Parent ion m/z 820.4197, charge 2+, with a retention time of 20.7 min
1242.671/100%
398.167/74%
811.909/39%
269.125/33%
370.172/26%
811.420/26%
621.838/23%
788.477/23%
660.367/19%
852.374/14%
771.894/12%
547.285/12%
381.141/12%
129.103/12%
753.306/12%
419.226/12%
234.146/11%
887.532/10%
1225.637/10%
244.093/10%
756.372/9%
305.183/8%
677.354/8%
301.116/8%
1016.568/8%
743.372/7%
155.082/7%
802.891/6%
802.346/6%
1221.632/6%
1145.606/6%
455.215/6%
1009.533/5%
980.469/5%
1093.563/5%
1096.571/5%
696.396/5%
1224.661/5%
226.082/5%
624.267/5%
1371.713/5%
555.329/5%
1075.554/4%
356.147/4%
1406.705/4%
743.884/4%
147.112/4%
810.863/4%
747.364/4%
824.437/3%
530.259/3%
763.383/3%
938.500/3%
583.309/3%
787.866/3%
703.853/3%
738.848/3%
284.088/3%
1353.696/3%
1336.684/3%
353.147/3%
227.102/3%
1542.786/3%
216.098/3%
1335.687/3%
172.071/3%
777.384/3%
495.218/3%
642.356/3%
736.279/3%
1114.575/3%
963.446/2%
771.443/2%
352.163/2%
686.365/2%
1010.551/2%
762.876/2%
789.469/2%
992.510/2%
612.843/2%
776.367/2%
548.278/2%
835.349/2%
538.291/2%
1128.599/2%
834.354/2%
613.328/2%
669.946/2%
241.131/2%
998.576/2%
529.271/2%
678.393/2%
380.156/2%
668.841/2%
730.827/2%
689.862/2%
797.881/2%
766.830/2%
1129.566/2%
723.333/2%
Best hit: PGNEPEEVKLQNASK - 0.99
Chemical formula: C69H114N20O26 | Mass error: +2.2 ppm | Share of listed intensity explained: 87% | Bond coverage: 14 of 14 | Neutral mass: 1638.825 Da
Peak identities:
129.103  y1-H2O
147.112  y1
155.082  b2
172.071  GN internal
216.098  NE-CO internal
226.082  NE-H2O internal
227.102  EP internal
234.146  y2
241.131  a3
244.093  NE internal
269.125  b3
301.116  GNE internal
305.183  y3
356.147  EPE internal
370.172  a4
380.156  b4-H2O
381.141  b4-NH3
398.167  b4
419.226  y4
455.215  PEEV internal
495.218  b5
529.271  y5-H2O
530.259  y5-NH3
547.285  y5
583.309  PEEVK internal
612.843  y11-H2O^2
613.328  y11-NH3^2
621.838  y11^2
624.267  b6
642.356  y6-H2O
660.367  y6
677.354  y12-H2O^2
686.365  y12^2
696.396  PEEVKL internal
703.853  b13^2
736.279  b7-NH3
738.848  b14-NH3^2
743.372  y13^2
747.364  b14^2
753.306  b7
762.876  y14-H2O^2
763.383  y14-NH3^2
771.443  y7-NH3
771.894  y14^2
788.477  y7
811.420  prec-H2O^2
811.909  prec-NH3^2
834.354  b8-H2O
835.349  b8-NH3
852.374  b8
887.532  y8
963.446  b9-NH3
980.469  b9
998.576  y9-H2O
1016.568  y9
1075.554  b10-H2O
1093.563  b10
1128.599  y10-NH3
1145.606  y10
1221.632  b11
1224.661  y11-H2O
1225.637  y11-NH3
1242.671  y11
1353.696  y12-H2O
1371.713  y12
1406.705  b13
1542.786  y14

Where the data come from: Recorded for this sample: run type: standard. Note that fragmentation was by HCD. Origin: chemical peptide synthesis.